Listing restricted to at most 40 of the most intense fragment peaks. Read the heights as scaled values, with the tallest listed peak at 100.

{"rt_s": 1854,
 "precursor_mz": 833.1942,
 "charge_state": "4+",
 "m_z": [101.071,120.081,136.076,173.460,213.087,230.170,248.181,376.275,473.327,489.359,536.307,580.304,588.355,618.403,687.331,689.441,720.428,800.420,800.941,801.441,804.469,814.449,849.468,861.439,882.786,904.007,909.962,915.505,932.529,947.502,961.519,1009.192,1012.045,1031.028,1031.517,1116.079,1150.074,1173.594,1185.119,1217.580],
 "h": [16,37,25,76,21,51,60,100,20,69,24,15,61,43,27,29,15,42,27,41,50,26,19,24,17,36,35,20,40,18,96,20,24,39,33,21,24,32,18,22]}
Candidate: (tmt)-ITSGPFEPDLYK(tmt)SEM(ox)EVQDAELK(tmt) 0.98
Modified residues: a TMT 6/10/11-plex tag on the N-terminus, a TMT 6/10/11-plex tag on K12, oxidation on M15 and a TMT 6/10/11-plex tag on K23
Elemental formula: C140[13C]12H240N29[15N]3O48S
Precursor mass error: +3.6 ppm
Cleavages seen: 12 of 22
Taxon: Homo sapiens
Measured neutral mass: 3328.748 Da
Peak labels: {"immonium Q": 101.071, "immonium F": 120.081, "immonium Y": 136.076, "internal PD": 213.087, "cleaved tag": 230.170, "y1": 376.275, "y2": 489.359, "b4": 588.355, "y3": 618.403, "y4": 689.441, "y5": 804.469, "b12^2": 904.007, "y6-NH3": 915.505, "y6": 932.529, "b7": 961.519, "b14^2": 1012.045, "b16^2": 1150.074, "b9": 1173.594, "y16^2": 1185.119}

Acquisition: Sample organism: Homo sapiens. The sample: material: sperm from semen; clinical group: normal. Protein cleavage by trypsin. Instrument used: Orbitrap Fusion. Fragmentation used: HCD.